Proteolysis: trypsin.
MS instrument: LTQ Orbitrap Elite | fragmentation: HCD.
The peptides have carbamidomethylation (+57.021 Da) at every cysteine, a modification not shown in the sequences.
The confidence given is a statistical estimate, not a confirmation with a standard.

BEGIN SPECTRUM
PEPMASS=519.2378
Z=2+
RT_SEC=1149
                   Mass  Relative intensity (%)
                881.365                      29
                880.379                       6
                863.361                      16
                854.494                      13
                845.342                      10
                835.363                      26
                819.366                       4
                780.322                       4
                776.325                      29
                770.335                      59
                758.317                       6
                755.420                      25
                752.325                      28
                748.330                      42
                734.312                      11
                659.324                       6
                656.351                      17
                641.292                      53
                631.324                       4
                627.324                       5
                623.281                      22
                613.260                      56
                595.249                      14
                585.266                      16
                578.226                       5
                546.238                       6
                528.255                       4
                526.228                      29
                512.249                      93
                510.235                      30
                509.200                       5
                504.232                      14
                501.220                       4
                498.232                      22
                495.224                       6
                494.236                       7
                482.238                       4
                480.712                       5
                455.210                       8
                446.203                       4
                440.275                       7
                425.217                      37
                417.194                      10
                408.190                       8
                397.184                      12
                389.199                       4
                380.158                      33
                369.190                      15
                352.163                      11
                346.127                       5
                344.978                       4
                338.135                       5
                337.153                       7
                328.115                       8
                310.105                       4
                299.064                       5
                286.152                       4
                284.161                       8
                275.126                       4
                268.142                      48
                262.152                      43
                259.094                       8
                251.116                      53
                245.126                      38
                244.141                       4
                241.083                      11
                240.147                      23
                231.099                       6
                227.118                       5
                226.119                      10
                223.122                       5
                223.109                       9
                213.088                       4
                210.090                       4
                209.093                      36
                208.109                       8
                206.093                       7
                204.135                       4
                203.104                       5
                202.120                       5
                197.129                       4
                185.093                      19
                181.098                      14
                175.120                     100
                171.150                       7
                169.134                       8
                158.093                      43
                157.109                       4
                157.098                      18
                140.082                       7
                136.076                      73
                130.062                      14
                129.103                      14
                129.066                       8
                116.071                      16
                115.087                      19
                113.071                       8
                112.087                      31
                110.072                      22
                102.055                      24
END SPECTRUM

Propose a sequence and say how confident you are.
1. [Gln->pyro-Glu]-QREESYSR [firm]

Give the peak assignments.
175.120 [y1] | 262.152 [y2] | 425.217 [y3] | 512.249 [y4] | 641.292 [y5] | 770.335 [y6] | 268.142 [b2] | 397.184 [b3] | 526.228 [b4] | 613.260 [b5] | 776.325 [b6] | 863.361 [b7] | 157.109 [y1-18] | 158.093 [y1-17] | 244.141 [y2-18] | 245.126 [y2-17] | 408.190 [y3-17] | 494.236 [y4-18] | 495.224 [y4-17] | 623.281 [y5-18] | 752.325 [y6-18] | 455.210 [y7-17^2+] | 251.116 [b2-17] | 380.158 [b3-17] | 509.200 [b4-17] | 595.249 [b5-18] | 758.317 [b6-18] | 845.342 [b7-18] | 240.147 [a2] | 369.190 [a3] | 498.232 [a4] | 585.266 [a5] | 748.330 [a6] | 835.363 [a7] | 510.235 [prec-18^2+] | 231.099 [int(EE-28)] | 241.083 [int(EE-18)] | 259.094 [int(EE)] | 286.152 [int(RE)] | 328.115 [int(EES-18)] | 338.135 [int(SYS)] | 346.127 [int(EES)] | 102.055 [imm(E)] | 112.087 [imm(R-17)] | 136.076 [imm(Y)]

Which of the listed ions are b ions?
b2, b3, b4, b5, b6 and b7.

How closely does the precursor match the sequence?
Calculation gives m/z 519.2360, hence an error of +3.5 ppm.